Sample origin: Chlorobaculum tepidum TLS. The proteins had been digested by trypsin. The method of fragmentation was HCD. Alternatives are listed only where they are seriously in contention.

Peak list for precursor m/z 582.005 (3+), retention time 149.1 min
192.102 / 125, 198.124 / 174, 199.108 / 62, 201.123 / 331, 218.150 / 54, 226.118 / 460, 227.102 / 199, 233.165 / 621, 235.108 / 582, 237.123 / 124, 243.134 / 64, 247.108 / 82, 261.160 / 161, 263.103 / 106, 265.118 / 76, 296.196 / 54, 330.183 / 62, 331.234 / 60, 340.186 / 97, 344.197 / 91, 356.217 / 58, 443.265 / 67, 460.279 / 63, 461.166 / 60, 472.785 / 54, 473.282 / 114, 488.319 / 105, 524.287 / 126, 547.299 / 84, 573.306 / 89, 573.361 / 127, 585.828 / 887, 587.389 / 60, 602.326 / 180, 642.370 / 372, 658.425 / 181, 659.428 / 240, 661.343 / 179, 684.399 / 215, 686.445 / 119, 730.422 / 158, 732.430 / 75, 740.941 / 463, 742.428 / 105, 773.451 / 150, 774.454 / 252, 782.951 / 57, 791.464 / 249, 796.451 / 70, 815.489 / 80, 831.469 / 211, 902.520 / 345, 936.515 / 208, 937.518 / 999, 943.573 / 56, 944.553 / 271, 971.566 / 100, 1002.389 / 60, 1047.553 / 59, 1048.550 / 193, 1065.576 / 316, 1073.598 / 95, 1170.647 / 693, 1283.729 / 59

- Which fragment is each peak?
  473.282 is y4 | 602.326 is y5 | 730.422 is y6 | 831.469 is y7 | 944.553 is y8 | 472.785 is y8++ | 1073.598 is y9 | 1170.647 is y10 | 585.828 is y10++ | 1283.729 is y11 | 642.370 is y11++ | 742.428 is y13++ | 261.160 is b2 | 344.197 is b3-H2O | 443.265 is b4-H2O | 233.165 is a2 | 340.186 is LPE internal

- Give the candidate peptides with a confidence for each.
  LFTVLPELTKEQLGR - 99%

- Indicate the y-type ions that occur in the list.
  y4, y5, y6, y7, y8, y9, y10, y11 and y13.

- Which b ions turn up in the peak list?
  b2.

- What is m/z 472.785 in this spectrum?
  m/z: 472.785 | Ion: y8++ | Description: the last 8 residues (LTKEQLGR), charge 2+

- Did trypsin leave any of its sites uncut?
  The missed-cleavage count is 1, with no cut after K10.